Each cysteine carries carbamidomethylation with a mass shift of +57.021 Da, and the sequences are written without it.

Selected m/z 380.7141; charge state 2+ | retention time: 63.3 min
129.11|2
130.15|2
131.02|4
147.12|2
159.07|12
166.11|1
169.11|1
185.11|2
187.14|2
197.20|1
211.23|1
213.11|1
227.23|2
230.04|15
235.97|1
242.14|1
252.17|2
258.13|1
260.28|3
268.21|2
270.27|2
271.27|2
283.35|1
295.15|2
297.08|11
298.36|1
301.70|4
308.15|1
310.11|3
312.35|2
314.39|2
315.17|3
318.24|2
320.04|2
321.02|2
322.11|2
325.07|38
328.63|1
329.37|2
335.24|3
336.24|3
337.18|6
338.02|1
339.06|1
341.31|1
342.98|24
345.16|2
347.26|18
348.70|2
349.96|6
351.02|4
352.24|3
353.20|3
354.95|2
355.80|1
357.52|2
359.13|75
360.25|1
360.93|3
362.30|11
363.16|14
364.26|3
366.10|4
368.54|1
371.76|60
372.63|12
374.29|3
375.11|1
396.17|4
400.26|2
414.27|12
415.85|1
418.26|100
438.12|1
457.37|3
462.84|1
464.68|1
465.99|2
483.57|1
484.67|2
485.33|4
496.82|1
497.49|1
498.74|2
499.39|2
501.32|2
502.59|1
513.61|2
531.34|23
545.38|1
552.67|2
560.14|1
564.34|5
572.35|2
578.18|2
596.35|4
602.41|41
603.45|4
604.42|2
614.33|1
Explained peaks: y1-NH3 = 130.15; a1 = 131.02; y1 = 147.12; b1 = 159.07; b2 = 230.04; y2 = 260.28; a3 = 315.17; b3-H2O = 325.07; y3 = 347.26; prec-H2O++ = 371.76; b4-H2O = 396.17; y4-H2O = 400.26; b4 = 414.27; y4 = 418.26; b5 = 501.32; y5 = 531.34; b6-H2O = 596.35; y6 = 602.41; y6 isotope = 603.45
First choice: [+43.0058]-DALASIK
Certainty: fairly high, 85%
Calculated monoisotopic mass: 759.4127 Da; Matched intensity: 54%; Cleavages seen: 6 of 6; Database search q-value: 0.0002; Organism: Bacillus subtilis

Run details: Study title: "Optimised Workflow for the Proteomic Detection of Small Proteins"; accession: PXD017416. The sample under study is from Bacillus subtilis subsp. subtilis str. 168. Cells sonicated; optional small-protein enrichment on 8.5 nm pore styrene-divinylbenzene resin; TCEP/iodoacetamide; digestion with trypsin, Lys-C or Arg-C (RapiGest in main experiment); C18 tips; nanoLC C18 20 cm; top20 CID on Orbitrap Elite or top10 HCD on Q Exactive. Sample details: strain: 168 trp+; material: cells; extract: Lys-C digest; method: LTQ Orbitrap Elite, CID. enzyme=trypsin. Fragmentation was done with CID. Fragment m/z values are accurate only to about 0.5.